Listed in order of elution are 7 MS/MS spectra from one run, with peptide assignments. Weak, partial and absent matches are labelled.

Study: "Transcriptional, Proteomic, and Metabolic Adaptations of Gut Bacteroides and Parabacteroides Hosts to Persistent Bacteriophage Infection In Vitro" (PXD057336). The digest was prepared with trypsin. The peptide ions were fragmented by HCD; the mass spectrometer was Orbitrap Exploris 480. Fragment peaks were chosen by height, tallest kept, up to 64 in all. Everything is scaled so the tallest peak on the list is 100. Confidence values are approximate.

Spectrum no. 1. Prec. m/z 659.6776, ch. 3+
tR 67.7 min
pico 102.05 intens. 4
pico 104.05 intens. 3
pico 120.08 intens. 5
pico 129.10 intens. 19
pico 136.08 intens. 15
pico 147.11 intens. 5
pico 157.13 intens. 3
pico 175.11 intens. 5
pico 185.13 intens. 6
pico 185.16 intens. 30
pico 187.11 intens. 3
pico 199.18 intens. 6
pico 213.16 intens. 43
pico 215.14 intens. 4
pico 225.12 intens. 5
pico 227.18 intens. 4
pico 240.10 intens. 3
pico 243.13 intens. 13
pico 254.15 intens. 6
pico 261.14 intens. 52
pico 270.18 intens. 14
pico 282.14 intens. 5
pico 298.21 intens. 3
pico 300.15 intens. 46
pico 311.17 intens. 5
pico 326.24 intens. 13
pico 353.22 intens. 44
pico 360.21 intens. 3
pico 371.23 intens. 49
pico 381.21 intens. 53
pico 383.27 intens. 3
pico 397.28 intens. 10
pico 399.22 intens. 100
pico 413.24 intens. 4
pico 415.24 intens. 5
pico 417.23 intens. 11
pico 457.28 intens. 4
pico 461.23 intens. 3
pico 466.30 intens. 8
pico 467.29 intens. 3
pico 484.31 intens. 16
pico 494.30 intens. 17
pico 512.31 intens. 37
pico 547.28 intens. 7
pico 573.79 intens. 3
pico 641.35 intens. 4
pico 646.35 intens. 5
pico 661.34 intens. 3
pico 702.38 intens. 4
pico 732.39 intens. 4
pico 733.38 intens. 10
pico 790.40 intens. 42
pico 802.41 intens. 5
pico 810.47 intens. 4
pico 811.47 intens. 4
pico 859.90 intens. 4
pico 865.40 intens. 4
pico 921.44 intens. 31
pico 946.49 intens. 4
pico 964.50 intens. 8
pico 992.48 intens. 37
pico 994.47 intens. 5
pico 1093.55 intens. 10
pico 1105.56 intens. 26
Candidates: {"VSEM[Oxidation]IDKLVDVAAAEKDK": "fairly confident"}
Assigned peaks: 147.11 [y1], 661.34 [y6], 732.39 [y7], 946.49 [y9], 187.11 [b2], 573.79 [b10++], 129.10 [y1-H2O], 102.05 [imm E], 104.05 [imm M]
Likely also present: VIIAMGSVTEAAR, 2+, precursor 659.36. Ions: 213.16 [b2], 326.24 [b3], 397.28 [b4], 547.28 [y5], 646.35 [y6], 733.38 [y7], 790.40 [y8], 921.44 [y9], 992.48 [y10], 1105.56 [y11]

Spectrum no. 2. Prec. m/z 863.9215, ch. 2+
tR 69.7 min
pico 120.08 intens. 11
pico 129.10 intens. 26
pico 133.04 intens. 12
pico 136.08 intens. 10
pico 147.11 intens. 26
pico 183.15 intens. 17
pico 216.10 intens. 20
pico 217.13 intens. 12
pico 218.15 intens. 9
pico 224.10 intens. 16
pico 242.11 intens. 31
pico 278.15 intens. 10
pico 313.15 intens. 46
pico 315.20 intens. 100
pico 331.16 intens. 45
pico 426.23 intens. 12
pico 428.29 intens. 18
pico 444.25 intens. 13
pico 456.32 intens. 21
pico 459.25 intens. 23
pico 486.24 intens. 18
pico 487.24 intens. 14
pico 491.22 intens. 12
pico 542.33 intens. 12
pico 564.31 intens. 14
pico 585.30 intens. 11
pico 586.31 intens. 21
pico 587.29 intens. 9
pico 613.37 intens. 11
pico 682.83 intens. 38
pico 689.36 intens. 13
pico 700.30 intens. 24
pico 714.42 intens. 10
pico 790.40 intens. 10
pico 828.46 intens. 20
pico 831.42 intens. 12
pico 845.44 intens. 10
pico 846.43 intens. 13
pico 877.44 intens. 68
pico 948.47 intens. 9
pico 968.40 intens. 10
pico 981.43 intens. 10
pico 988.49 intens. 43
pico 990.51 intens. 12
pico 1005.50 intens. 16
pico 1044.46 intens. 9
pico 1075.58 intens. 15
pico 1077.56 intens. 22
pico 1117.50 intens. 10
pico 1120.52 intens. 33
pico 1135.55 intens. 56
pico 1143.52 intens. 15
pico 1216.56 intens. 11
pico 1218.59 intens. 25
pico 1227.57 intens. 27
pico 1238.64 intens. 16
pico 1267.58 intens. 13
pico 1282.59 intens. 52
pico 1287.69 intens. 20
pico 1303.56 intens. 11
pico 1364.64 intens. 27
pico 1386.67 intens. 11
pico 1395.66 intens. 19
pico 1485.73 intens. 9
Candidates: {"GTTAIM[Oxidation]FC[Carbamidomethyl]NTANLPAK as its M+1 isotope": "fairly confident"}
Assigned peaks: 147.11 [y1], 218.15 [y2], 315.20 [y3], 428.29 [y4], 542.33 [y5], 613.37 [y6], 714.42 [y7], 828.46 [y8], 988.49 [y9], 1135.55 [y10], 1282.59 [y11], 1395.66 [y12], 331.16 [b4], 444.25 [b5], 129.10 [y1-H2O], 1218.59 [y11-CH4SO], 242.11 [b3-H2O], 313.15 [b4-H2O], 426.23 [b5-H2O], 831.42 [parent-CH4SO++], 216.10 [internal NT], 120.08 [imm F], 133.04 [imm C(cam)]
Likely also present: VTPM[Oxidation]HGGQGYVC[Carbamidomethyl]PISLPAYQAAEK, 3+, precursor 864.08. Ions: 877.44 [y8], 1044.46 [b10], 1077.56 [y10], 1143.52 [b11], 1287.69 [y12], 1303.56 [b12]

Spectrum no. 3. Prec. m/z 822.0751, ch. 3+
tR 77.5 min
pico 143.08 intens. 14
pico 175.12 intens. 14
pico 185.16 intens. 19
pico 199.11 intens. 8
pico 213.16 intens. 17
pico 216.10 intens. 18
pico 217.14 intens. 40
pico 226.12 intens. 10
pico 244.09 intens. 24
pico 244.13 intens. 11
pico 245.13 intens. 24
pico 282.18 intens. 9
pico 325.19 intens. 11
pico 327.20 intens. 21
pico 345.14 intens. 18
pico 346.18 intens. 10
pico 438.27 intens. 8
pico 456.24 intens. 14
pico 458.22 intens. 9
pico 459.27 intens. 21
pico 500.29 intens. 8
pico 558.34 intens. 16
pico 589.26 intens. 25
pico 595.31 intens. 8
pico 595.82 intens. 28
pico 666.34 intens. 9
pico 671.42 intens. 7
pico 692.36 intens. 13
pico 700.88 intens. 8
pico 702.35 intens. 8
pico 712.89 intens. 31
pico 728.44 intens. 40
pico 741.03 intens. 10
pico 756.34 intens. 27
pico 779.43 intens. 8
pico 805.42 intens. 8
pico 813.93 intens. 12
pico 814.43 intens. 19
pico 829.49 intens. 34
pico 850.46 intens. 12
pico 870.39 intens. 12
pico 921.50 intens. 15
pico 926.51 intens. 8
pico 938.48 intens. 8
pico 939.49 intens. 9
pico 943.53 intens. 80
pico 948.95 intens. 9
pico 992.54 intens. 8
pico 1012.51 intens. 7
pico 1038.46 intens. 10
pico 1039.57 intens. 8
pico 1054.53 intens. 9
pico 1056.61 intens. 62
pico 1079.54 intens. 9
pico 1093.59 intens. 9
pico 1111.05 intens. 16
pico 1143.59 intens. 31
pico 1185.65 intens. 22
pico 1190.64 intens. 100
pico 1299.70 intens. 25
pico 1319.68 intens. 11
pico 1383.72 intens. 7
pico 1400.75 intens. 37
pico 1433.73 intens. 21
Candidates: {"AATPGAVILQQFDNPANPAM[Oxidation]HER": "fairly confident"}
Assigned peaks: 175.12 [y1], 756.34 [y6], 870.39 [y7], 948.95 [y16++], 1111.05 [y20++], 741.03 [y20+++], 143.08 [b2], 244.13 [b3], 226.12 [b3-H2O]

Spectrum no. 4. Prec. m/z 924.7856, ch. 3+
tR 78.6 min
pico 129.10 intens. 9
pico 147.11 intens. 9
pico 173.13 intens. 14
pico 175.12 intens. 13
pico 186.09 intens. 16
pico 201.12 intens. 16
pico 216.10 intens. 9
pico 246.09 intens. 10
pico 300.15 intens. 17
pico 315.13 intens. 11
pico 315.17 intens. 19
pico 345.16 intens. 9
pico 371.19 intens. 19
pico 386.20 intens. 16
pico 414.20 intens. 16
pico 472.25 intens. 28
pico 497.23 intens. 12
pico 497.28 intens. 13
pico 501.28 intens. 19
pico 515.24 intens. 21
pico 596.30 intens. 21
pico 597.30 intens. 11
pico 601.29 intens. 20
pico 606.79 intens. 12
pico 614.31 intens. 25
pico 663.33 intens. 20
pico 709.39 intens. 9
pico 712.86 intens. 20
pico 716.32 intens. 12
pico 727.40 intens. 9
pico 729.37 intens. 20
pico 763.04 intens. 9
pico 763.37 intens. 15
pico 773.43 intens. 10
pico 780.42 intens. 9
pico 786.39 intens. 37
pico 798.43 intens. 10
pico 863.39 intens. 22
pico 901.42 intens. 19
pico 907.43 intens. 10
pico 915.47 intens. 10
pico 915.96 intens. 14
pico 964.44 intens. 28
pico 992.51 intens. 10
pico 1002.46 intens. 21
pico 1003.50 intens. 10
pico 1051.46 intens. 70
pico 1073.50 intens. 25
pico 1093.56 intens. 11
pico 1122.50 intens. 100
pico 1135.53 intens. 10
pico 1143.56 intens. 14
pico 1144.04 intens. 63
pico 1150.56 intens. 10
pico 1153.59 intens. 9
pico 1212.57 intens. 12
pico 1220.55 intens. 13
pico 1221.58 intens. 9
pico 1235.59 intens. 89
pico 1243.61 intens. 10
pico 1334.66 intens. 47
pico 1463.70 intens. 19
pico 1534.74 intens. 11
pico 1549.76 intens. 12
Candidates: no reliable match
Some peaks fit a peptide that may have been co-isolated: TVNAEVIASTFDEPAER, 2+, precursor 924.95. Ions: 175.12 [y1], 201.12 [b2], 315.17 [b3], 386.20 [b4], 472.25 [y4], 515.24 [b5], 601.29 [y5], 614.31 [b6], 727.40 [b7], 798.43 [b8], 863.39 [y7], 964.44 [y8], 1051.46 [y9], 1122.50 [y10], 1235.59 [y11], 1334.66 [y12], 1463.70 [y13], 1534.74 [y14]

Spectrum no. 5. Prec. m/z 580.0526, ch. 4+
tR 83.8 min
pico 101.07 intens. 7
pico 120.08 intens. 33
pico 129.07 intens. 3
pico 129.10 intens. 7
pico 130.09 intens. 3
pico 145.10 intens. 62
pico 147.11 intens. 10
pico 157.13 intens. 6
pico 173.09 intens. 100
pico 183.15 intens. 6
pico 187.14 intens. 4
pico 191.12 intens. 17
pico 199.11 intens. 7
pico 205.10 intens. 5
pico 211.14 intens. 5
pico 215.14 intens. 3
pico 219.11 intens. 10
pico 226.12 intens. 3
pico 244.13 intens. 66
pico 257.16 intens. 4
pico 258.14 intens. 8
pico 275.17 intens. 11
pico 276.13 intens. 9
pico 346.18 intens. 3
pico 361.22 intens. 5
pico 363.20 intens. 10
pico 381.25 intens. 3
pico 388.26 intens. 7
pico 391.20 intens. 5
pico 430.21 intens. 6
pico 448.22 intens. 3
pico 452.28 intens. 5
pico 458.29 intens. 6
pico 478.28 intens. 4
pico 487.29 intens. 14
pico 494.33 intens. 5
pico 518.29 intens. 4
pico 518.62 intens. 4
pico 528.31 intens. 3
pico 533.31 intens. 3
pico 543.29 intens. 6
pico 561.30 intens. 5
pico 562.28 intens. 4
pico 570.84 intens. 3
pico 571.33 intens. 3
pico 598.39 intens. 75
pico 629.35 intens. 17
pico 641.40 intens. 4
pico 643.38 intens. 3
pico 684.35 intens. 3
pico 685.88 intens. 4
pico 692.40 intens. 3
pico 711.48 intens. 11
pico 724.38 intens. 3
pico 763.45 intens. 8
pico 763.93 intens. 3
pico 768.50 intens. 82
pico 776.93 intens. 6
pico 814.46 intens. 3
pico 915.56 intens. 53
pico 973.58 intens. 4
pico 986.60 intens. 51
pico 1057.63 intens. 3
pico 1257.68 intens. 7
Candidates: no peptide assigned
Some peaks fit a peptide that may have been co-isolated: TAAFGLPLIQK, 2+, precursor 579.85. Ions: 147.11 [y1], 173.09 [b2], 244.13 [b3], 275.17 [y2], 388.26 [y3], 391.20 [b4], 448.22 [b5], 561.30 [b6], 598.39 [y5], 711.48 [y6], 768.50 [y7], 915.56 [y8], 986.60 [y9], 1057.63 [y10]

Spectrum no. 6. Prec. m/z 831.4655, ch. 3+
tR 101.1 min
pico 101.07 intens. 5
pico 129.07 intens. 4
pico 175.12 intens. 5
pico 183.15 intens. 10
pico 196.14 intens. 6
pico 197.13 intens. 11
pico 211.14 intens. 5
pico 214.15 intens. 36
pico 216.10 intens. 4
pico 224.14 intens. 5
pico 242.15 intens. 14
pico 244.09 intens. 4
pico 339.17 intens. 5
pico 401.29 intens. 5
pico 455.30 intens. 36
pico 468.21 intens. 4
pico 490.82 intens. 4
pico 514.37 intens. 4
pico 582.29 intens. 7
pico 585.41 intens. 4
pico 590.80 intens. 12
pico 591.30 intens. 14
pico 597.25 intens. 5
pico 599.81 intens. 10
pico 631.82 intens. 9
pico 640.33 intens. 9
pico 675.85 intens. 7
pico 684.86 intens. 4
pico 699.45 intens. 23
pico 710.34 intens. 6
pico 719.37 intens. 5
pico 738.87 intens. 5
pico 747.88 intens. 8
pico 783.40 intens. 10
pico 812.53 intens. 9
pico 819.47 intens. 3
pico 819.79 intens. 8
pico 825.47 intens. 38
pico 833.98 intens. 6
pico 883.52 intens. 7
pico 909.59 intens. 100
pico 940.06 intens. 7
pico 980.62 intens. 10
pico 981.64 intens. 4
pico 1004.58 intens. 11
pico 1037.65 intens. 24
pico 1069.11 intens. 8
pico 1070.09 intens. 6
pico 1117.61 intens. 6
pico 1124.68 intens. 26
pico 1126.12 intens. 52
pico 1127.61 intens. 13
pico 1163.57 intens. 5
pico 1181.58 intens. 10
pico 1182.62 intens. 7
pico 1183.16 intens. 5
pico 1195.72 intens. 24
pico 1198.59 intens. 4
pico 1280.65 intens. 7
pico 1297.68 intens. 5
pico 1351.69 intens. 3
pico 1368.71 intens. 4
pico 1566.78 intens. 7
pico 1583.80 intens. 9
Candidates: {"QINEEIVRDTVASGAPINAILLR": "confident"}
Assigned peaks: 175.12 [y1], 401.29 [y3], 514.37 [y4], 585.41 [y5], 699.45 [y6], 812.53 [y7], 909.59 [y8], 455.30 [y8++], 980.62 [y9], 490.82 [y9++], 1037.65 [y10], 1124.68 [y11], 1195.72 [y12], 833.98 [y16++], 883.52 [y17++], 940.06 [y18++], 1004.58 [y19++], 1069.11 [y20++], 1126.12 [y21++], 242.15 [b2], 1198.59 [b10], 599.81 [b10++], 1297.68 [b11], 1368.71 [b12], 684.86 [b12++], 1583.80 [b15], 1117.61 [y21-NH3++], 224.14 [b2-H2O], 339.17 [b3-NH3], 468.21 [b4-NH3], 597.25 [b5-NH3], 710.34 [b6-NH3], 1181.58 [b10-NH3], 590.80 [b10-H2O++], 591.30 [b10-NH3++], 1280.65 [b11-NH3], 640.33 [b11-H2O++], 1351.69 [b12-NH3], 675.85 [b12-H2O++], 719.37 [b13-H2O++], 747.88 [b14-H2O++], 1566.78 [b15-NH3], 783.40 [b15-H2O++], 101.07 [a1], 214.15 [a2], 825.47 [parent-H2O+++], 129.07 [internal GA], 183.15 [internal PI-CO], 211.14 [internal PI], 216.10 [internal ASG], 244.09 [internal NE]

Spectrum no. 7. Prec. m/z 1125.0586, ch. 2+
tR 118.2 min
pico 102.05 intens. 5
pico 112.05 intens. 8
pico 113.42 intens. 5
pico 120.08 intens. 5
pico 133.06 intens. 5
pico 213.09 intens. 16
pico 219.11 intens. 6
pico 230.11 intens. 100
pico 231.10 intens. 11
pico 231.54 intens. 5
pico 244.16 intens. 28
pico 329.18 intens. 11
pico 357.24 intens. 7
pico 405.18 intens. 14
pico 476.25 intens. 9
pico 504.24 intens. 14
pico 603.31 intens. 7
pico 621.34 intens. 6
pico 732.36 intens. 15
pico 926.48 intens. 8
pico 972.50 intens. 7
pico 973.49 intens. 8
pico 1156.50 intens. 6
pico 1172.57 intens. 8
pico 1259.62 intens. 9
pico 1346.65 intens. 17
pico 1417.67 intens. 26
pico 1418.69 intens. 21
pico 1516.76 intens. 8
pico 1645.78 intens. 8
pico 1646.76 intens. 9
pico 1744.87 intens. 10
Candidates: not identified
Some peaks fit a peptide that may have been co-isolated: AFGEVVEVASSAESTYTYIPK, 2+, precursor 1124.56. Ions: 219.11 [b2], 244.16 [y2], 405.18 [b4], 603.31 [b6], 732.36 [b7], 1346.65 [y12], 1516.76 [y14], 1744.87 [y16]